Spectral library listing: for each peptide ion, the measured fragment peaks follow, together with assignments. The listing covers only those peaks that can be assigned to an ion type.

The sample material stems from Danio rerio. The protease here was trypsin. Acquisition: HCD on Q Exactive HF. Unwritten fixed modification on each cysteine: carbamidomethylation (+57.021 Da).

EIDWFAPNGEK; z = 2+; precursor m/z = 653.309
- 147.112 : 0.05 = y1+
- 159.092 : 0.53 = imm W
- 212.103 : 0.03 = int PN
- 215.139 : 0.80 = a2+
- 225.124 : 0.24 = b2-H2O+
- 243.134 : 0.13 = b2+
- 269.125 : 0.03 = int PNG
- 274.118 : 0.16 = int DW-CO
- 302.113 : 0.22 = int DW
- 306.160 : 0.03 = int WF-CO
- 333.177 : 0.08 = y3+
- 334.153 : 0.04 = int WF
- 340.151 : 0.24 = b3-H2O+
- 358.160 : 0.13 = b3+
- 398.167 : 0.09 = int PNGE
- 447.219 : 0.04 = y4+
- 449.184 : 0.04 = int DWF
- 466.218 : 0.05 = y8-NH3++
- 526.228 : 0.19 = b4-H2O+
- 527.244 : 0.14 = y5-NH3+
- 544.274 : 1.00 = y5+
- 597.299 : 0.06 = y6-H2O+
- 598.285 : 0.04 = y6-NH3+
- 615.309 : 0.95 = y6+
- 673.292 : 0.05 = b5-H2O+
- 762.378 : 0.90 = y7+
- 948.456 : 0.24 = y8+
- 1063.481 : 0.52 = y9+
Match confidence: very strong